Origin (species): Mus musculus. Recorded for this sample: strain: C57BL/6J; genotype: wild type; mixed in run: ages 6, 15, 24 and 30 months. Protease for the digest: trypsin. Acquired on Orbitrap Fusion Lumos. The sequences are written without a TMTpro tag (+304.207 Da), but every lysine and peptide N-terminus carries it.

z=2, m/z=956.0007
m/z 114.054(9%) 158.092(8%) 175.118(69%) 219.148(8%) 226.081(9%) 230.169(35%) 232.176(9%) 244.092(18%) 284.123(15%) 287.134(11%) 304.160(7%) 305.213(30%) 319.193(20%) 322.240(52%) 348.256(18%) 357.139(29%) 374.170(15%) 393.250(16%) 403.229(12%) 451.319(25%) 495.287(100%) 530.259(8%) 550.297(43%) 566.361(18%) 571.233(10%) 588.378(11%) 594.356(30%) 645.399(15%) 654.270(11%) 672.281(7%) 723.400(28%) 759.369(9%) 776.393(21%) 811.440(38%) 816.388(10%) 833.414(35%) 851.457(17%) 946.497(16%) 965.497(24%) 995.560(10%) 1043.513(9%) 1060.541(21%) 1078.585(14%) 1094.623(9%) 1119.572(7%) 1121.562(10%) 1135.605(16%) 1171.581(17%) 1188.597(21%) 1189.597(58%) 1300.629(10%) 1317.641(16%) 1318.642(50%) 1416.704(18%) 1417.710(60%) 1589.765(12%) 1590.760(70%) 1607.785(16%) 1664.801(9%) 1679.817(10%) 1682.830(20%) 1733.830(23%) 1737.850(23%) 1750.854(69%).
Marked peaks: 175.118 is y1+ +R, 304.160 is y2+ +E, 403.229 is y3+ +V, 550.297 is y4+ +F, 776.393 is y6+ +PE, 833.414 is y7+ +G, 946.497 is y8+ +L, 1060.541 is y9+ +N, 1188.597 is y10+ +Q, 1317.641 is y11+ +E, 1416.704 is y12+ +V, 495.287 is b1+ +W[Trp->Kynurenin], 594.356 is b2+ +V, 723.400 is b3+ +E, 851.457 is b4+ +Q, 965.497 is b5+ +N, 1078.585 is b6+ +L, 1135.605 is b7+ +G, 158.092 is y1-NH3+, 287.134 is y2-NH3+, 759.369 is y6-NH3+, 816.388 is y7-NH3+, 1043.513 is y9-NH3+, 1171.581 is y10-NH3+, 566.361 is a2+, 284.123 is internal GPE, 374.170 is internal PEF, 305.213 is cleaved tag
Best hit: W[Trp->Kynurenin]VEQNLGPEFVER (0.90)
Precursor mass error: +0.5 ppm; Explained intensity: 44%; From protein: 5'(3')-deoxyribonucleotidase, cytosolic type (Nt5c, Q9JM14); Protein positions: 117-129; Species: Mus musculus; Measured neutral mass: 1909.987 Da; Order taken from the database: P8-E9